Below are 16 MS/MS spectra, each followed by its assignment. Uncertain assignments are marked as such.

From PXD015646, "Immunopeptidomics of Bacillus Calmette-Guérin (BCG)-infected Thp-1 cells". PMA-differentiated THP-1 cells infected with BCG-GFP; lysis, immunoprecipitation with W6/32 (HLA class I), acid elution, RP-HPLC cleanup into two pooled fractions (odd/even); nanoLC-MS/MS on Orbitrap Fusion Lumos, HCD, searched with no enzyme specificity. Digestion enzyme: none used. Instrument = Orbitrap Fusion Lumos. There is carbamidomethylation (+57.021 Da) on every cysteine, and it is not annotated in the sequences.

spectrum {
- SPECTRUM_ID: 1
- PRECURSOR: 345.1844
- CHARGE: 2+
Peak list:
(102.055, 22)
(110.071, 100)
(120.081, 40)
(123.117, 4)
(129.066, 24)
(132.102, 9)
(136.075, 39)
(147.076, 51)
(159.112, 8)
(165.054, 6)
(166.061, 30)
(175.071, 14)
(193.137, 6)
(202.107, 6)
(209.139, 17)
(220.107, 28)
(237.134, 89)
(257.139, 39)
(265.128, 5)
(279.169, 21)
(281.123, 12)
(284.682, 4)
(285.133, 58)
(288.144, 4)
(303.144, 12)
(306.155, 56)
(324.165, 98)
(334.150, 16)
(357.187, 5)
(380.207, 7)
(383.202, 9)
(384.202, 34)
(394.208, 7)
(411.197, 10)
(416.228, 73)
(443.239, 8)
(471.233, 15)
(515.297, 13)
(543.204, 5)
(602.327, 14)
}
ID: unknown

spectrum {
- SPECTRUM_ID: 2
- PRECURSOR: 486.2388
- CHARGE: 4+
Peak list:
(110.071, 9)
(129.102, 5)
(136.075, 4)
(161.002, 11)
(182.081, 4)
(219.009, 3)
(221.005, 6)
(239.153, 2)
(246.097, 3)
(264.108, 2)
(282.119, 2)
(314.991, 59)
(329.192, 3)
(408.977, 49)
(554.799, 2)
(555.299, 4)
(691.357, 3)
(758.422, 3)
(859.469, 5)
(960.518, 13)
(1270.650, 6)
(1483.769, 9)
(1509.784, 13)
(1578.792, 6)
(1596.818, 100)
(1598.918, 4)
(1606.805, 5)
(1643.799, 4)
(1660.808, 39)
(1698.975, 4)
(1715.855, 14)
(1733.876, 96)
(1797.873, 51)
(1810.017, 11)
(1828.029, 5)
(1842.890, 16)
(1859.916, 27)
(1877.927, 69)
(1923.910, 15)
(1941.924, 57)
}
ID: no confident match

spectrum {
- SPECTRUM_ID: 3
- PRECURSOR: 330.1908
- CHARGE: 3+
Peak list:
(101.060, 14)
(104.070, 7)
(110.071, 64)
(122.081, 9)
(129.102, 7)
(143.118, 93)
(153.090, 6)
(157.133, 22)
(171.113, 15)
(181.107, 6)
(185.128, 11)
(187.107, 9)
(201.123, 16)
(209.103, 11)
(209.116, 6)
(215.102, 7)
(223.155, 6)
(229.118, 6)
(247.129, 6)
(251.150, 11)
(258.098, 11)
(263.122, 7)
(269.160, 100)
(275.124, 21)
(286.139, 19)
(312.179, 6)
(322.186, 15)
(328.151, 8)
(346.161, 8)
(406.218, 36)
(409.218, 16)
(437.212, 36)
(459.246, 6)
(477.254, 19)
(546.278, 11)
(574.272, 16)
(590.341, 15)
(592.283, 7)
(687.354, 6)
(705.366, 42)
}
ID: LAVDLAHHL (prob. 99%)
Molecular formula: C45H73N13O12
Theoretical neutral mass: 987.5502 Da
Protein: Rab3 GTPase-activating protein non-catalytic subunit (RAB3GAP2, Q9H2M9)
Residues the ladder does not order: L1-A2, H8-L9
Marked peaks: 269.160 [y2], 143.118 [int AV-CO], 110.071 [imm(H)], 705.366 [y6], 406.218 [y3], 437.212 [int DLAH], 157.133 [a2], 275.124 [int HH], 286.139 [int AVD], 477.254 [y4], 201.123 [int DL-CO], 322.186 [int LAH], 171.113 [int AV], 590.341 [y5], 209.103 [int AH], 251.150 [y2-H2O], 185.128 [b2], 187.107 [int VD-CO], 346.161 [int AHH], 215.102 [int VD], 229.118 [int DL], 247.129 [int HH-CO], 181.107 [int AH-CO], 687.354 [y6-H2O], 459.246 [y4-H2O]

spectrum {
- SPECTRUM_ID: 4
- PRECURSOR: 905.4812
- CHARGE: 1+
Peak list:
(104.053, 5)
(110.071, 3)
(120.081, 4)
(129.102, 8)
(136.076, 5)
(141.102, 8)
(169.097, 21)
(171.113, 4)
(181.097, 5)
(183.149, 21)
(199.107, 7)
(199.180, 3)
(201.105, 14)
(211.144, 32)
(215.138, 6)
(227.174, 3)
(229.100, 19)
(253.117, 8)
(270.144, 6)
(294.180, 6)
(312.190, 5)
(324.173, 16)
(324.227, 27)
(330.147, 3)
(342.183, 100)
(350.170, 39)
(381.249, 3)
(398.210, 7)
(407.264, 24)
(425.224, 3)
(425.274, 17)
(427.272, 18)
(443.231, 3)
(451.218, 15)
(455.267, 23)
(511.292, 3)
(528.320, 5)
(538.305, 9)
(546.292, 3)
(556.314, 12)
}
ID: MPIITPAY (prob. 95%)
Molecular formula: C43H68N8O11S
Theoretical neutral mass: 904.4728 Da
Residues the ladder does not order: M1-P2, A7-Y8
Marked peaks: 342.183 [b3], 350.170 [y3], 211.144 [int PI], 324.227 [int PII], 455.267 [b4], 183.149 [int PI-CO], 169.097 [int PA], 229.100 [b2], 427.272 [a4], 425.274 [int PIIT], 451.218 [y4], 201.105 [a2], 556.314 [b5], 538.305 [b5-H2O], 141.102 [int PA-CO], 253.117 [y2], 199.107 [int TP], 215.138 [int IT], 270.144 [int TPA], 294.180 [int ITP-H2O], 136.076 [imm(Y)], 104.053 [imm(M)], 181.097 [int TP-H2O], 528.320 [a5], 312.190 [int ITP], 171.113 [int TP-CO], 546.292 [y5-H2O], 227.174 [int II], 199.180 [int II-CO]

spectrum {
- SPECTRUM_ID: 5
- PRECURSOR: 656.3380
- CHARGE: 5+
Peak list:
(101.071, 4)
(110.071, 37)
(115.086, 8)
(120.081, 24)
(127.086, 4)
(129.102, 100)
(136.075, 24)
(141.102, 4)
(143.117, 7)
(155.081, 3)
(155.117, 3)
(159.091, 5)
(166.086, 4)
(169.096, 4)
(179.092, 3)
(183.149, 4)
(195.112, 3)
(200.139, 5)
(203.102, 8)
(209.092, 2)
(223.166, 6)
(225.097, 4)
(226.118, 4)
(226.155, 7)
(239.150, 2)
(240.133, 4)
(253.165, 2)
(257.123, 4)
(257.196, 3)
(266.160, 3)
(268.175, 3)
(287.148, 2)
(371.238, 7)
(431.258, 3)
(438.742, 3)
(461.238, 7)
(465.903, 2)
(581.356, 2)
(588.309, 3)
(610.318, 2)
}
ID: no confident match

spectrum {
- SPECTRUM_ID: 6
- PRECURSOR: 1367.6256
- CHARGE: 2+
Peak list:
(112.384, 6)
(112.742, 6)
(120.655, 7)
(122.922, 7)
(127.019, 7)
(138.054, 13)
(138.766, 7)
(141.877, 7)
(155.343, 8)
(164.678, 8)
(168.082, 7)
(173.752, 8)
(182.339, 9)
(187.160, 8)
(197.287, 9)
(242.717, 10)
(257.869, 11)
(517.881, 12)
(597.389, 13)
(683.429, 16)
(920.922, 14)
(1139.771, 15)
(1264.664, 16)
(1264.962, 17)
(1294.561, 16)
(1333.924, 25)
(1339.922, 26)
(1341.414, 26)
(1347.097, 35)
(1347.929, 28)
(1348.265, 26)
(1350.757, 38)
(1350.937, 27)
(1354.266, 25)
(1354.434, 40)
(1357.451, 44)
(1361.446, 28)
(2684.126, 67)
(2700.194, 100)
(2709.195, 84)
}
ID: no confident match

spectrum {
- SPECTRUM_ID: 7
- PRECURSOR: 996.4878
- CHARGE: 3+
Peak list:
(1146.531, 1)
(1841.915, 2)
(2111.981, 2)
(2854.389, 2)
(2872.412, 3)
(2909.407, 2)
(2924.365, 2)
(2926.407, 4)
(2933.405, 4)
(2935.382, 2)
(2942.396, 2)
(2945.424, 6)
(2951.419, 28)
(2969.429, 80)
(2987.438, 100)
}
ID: not identified

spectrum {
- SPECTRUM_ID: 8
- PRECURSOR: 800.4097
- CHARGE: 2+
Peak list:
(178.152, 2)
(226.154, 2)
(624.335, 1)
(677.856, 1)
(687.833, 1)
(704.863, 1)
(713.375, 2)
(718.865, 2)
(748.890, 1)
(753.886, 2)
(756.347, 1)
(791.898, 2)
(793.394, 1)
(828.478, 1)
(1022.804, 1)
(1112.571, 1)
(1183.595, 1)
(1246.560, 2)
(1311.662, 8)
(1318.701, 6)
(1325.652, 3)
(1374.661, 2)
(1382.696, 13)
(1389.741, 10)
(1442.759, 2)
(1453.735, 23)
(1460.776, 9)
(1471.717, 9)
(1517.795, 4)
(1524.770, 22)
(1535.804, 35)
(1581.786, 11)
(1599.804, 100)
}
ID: unassigned

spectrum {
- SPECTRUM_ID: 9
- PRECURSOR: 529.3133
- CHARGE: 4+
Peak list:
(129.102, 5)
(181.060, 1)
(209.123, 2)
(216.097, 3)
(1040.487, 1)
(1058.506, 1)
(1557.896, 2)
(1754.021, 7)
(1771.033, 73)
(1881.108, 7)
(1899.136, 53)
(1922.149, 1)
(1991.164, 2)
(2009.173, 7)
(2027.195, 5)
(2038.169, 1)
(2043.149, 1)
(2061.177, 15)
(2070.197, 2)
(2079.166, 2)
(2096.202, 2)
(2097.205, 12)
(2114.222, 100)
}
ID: SQKPVMVKRKRTRPTKSS (prob. 90%)
Molecular formula: C89H164N32O25S
Theoretical neutral mass: 2113.2266 Da
Protein: Large ribosomal subunit protein eL28 (RPL28, P46779)
Residues the ladder does not order: P4-K16
Marked peaks: 2114.222 [precursor], 1771.033 [y15], 1899.136 [y16], 1881.108 [y16-H2O], 2009.173 [b17], 1754.021 [y15-NH3], 2027.195 [y17], 216.097 [b2], 1991.164 [b17-H2O], 1557.896 [y13-NH3], 1922.149 [b16]

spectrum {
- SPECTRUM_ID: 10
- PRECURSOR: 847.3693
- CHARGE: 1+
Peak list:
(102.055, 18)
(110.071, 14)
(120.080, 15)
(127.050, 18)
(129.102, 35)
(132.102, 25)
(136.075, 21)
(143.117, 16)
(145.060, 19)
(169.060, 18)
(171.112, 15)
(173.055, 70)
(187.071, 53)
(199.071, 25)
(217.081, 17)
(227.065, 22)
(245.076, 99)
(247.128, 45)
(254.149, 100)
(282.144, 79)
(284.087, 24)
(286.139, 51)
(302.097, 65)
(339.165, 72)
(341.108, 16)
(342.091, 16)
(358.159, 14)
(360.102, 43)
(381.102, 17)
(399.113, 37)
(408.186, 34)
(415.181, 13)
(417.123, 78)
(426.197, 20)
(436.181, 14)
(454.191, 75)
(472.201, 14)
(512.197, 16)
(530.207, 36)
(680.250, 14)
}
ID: GEDIGEDL (prob. 60%) or EGIGDEDL (prob. 30%)
Marked peaks for the leading candidate: 454.191 [b5-H2O], 302.097 [b3], 187.071 [b2], 286.139 [int DIG], 247.128 [y2], 132.102 [y1], 102.055 [imm(E)], 358.159 [y3-H2O], 472.201 [b5], 415.181 [b4]

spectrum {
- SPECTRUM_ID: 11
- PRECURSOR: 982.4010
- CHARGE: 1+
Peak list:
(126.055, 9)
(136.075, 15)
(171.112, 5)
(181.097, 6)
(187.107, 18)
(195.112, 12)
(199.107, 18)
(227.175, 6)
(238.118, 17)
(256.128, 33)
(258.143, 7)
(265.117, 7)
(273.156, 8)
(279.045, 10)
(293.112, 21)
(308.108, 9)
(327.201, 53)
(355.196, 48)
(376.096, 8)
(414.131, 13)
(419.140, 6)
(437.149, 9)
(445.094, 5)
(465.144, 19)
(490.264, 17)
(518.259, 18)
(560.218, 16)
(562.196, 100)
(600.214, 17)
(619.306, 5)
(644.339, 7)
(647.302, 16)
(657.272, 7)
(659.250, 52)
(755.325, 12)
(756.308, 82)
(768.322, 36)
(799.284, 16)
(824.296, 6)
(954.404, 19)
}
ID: ATFTPTDDD (prob. 80%) or other (prob. 20%)
Marked peaks: 562.196 [y5], 465.144 [y4], 518.259 [b5], 490.264 [a5], 619.306 [b6]

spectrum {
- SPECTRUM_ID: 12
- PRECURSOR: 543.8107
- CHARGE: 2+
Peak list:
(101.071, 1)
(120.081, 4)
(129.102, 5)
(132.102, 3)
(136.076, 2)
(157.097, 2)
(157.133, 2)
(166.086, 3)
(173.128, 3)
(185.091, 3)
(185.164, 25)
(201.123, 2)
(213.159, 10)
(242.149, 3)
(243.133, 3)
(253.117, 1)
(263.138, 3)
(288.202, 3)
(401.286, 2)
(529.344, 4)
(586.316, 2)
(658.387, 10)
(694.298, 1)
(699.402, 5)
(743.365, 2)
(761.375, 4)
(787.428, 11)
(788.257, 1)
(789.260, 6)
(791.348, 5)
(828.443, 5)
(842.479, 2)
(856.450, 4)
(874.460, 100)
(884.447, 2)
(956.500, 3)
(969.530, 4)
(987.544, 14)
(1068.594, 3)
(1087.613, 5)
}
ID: VLSEEQIRL (prob. 99%)
Molecular formula: C47H83N13O16
Theoretical neutral mass: 1085.6081 Da
Protein: Oxysterols receptor LXR-alpha (NR1H3, Q13133)
Residues the ladder does not order: none
Marked peaks: 874.460 [y7], 185.164 [a2], 987.544 [y8], 787.428 [y6], 658.387 [y5], 213.159 [b2], 856.450 [y7-H2O], 969.530 [y8-H2O], 529.344 [y4], 242.149 [int QI], 173.128 [int LS-CO], 288.202 [y2], 132.102 [y1], 401.286 [y3], 201.123 [int LS], 101.071 [imm(Q)]

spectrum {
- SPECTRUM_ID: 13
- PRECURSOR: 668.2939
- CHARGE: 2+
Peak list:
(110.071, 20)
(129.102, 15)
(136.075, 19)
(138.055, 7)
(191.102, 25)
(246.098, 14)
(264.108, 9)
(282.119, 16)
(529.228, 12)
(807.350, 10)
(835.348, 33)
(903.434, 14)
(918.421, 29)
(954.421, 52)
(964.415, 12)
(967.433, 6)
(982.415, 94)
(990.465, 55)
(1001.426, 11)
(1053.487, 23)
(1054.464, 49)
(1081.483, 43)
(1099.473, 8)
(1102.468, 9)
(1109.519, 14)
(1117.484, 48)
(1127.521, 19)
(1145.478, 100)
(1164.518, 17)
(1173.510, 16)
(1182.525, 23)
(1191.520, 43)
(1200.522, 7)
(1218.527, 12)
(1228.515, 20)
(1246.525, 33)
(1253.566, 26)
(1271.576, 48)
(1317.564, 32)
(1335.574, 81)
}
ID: GSHSM[Oxidation]RYFFTS (prob. 95%)
Molecular formula: C59H82N16O18S
Theoretical neutral mass: 1334.5714 Da
Protein: HLA class I histocompatibility antigen, A alpha chain (HLA-A, P04439)
Residues the ladder does not order: G1-S2, M5-Y7, F9-S11
Marked peaks: 982.415 [b8], 1335.574 [precursor], 990.465 [y8-CH4SO], 954.421 [a8], 1054.464 [y8], 1191.520 [y9], 835.348 [b7], 918.421 [b8-CH4SO], 110.071 [imm(H)], 1127.521 [y9-CH4SO], 136.075 [imm(Y)], 1173.510 [y9-H2O], 282.119 [b3], 903.434 [y7-CH4SO], 964.415 [b8-H2O], 807.350 [a7], 264.108 [b3-H2O], 967.433 [y7]

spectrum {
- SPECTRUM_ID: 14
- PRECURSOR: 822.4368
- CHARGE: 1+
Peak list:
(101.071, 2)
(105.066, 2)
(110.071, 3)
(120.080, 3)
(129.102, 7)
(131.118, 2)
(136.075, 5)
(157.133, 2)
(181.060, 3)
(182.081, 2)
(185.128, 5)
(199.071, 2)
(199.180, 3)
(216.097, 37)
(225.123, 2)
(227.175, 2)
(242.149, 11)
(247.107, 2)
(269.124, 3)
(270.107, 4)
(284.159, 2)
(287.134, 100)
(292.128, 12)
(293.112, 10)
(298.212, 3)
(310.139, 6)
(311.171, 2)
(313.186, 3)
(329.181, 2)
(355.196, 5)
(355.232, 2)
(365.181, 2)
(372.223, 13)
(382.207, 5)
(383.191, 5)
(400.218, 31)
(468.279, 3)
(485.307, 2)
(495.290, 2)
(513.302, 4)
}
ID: SQALIQY (prob. 90%)
Molecular formula: C37H59N9O12
Theoretical neutral mass: 821.4283 Da
Residues the ladder does not order: S1-Q2
Marked peaks: 287.134 [b3], 216.097 [b2], 400.218 [b4], 372.223 [a4], 292.128 [y2-H2O], 242.149 [int IQ], 310.139 [y2], 185.128 [int AL], 382.207 [b4-H2O], 136.075 [imm(Y)], 383.191 [b4-NH3], 513.302 [b5], 199.180 [int LI-CO], 298.212 [int ALI], 313.186 [int QAL], 485.307 [a5], 227.175 [int LI], 101.071 [imm(Q)], 157.133 [int AL-CO], 182.081 [y1], 495.290 [b5-H2O], 355.232 [int LIQ]

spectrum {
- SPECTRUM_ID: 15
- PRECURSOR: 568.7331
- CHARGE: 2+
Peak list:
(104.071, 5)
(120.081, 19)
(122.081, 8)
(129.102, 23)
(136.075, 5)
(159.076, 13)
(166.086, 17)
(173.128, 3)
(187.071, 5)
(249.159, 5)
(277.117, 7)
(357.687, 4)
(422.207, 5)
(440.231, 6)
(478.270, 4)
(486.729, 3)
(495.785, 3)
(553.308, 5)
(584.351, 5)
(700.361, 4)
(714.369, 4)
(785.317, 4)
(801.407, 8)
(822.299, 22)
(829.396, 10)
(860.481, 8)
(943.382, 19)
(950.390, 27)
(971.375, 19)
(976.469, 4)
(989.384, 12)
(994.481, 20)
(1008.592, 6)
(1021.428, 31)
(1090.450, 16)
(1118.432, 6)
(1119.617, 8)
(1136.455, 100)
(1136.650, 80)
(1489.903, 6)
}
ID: unknown

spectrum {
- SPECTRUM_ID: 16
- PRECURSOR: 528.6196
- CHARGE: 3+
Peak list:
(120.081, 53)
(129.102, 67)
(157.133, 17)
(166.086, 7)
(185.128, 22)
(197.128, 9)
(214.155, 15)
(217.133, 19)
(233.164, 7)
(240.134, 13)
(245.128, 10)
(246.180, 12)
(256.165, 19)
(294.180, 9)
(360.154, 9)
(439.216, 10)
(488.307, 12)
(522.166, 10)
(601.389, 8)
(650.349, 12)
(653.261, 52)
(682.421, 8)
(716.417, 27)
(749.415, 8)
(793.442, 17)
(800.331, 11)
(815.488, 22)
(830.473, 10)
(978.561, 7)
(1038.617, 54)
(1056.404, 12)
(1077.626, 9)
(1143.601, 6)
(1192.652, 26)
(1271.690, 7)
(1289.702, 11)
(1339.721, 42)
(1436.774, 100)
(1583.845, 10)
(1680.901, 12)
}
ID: no reliable match